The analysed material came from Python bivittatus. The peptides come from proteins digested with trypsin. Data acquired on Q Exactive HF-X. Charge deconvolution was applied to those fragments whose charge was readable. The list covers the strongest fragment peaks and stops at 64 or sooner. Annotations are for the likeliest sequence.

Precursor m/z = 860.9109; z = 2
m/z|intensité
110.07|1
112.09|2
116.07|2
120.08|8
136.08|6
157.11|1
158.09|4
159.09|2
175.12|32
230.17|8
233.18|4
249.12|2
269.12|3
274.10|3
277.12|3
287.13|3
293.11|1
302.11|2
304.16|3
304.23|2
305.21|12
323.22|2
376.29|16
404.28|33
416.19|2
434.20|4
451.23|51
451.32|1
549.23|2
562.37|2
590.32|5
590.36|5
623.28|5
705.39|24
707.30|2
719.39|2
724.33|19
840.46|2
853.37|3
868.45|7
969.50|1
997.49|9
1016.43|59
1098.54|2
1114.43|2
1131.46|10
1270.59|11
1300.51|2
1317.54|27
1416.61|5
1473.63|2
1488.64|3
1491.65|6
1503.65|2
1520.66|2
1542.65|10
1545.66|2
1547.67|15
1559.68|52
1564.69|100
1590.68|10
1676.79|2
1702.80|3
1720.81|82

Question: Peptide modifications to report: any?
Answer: Modified: yes (a TMTpro tag on the N-terminus).

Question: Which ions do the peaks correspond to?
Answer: 175.12 [y1 +R], 304.16 [y2 +E], 451.23 [y3 +F], 623.28 [y5 +GD], 724.33 [y6 +T], 853.37 [y7 +E], 1016.43 [y8 +Y], 1131.46 [y9 +D], 1317.54 [y10 +W], 404.28 [b1 +[+304.2071]-V], 590.36 [b2 +W], 705.39 [b3 +D], 868.45 [b4 +Y], 997.49 [b5 +E], 1098.54 [b6 +T], 1270.59 [b8 +GD], 157.11 [y1-H2O], 158.09 [y1-NH3], 287.13 [y2-NH3], 434.20 [y3-NH3], 549.23 [y4-NH3], 707.30 [y6-NH3], 1114.43 [y9-NH3], 1300.51 [y10-NH3], 376.29 [a1], 562.37 [a2], 840.46 [a4], 969.50 [a5], 1720.81 [prec], 249.12 [internal-FE-CO], 274.10 [internal-TGD], 277.12 [internal-FE], 293.11 [internal-YE], 302.11 [internal-WD], 112.09 [immonium R-NH3], 120.08 [immonium F], 136.08 [immonium Y], 159.09 [immonium W], 305.21 [cleaved tag]

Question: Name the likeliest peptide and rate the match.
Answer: [+304.2071]-VWDYETGDFER (firm, 99%)

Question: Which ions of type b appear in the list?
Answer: b1, b2, b3, b4, b5, b6 and b8.

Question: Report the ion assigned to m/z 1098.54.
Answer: The peak at m/z 1098.54 belongs to b6, i.e. the first 6 residues (VWDYET), charge 1+.